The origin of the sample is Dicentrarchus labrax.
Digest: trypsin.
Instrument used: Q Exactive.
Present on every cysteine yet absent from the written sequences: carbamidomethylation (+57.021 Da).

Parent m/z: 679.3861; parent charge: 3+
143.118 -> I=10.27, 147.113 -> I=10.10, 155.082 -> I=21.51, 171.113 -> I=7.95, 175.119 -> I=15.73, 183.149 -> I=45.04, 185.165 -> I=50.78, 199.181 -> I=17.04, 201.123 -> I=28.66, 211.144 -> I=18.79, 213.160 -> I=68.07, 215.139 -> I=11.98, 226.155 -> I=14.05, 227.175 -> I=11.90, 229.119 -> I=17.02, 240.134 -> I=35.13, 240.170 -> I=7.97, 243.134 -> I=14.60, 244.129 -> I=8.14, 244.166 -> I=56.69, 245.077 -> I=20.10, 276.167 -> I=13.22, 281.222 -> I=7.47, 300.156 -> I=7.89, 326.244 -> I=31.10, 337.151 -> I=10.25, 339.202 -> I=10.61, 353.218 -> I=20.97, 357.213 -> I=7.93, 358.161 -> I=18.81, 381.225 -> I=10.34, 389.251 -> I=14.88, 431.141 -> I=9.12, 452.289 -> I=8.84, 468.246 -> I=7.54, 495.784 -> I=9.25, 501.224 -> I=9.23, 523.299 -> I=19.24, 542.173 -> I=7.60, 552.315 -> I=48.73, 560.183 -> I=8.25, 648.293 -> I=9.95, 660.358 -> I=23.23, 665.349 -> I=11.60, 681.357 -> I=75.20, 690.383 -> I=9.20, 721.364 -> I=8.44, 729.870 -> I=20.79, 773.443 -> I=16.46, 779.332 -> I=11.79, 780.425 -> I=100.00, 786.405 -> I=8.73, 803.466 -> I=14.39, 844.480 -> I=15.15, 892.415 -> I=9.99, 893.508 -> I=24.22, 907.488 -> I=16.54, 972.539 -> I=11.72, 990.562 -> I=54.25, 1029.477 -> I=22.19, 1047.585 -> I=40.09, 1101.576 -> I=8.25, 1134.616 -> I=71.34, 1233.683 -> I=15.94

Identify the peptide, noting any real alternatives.
- VLLLGSGYVSGPIVEYLTR | 99%

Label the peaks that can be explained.
* 143.118 = internal LG-CO
* 155.082 = internal GP
* 171.113 = internal LG
* 175.119 = y1
* 183.149 = internal PI-CO
* 185.165 = a2
* 199.181 = internal LL-CO
* 201.123 = internal VE-CO
* 211.144 = internal PI
* 213.160 = b2
* 215.139 = internal LT
* 227.175 = internal LL
* 229.119 = internal VE
* 244.129 = internal VSG
* 276.167 = y2
* 326.244 = b3
* 389.251 = y3
* 495.784 = y8++
* 552.315 = y4
* 681.357 = y5
* 780.425 = y6
* 803.466 = b8
* 893.508 = y7
* 990.562 = y8
* 1047.585 = y9
* 1134.616 = y10
* 1233.683 = y11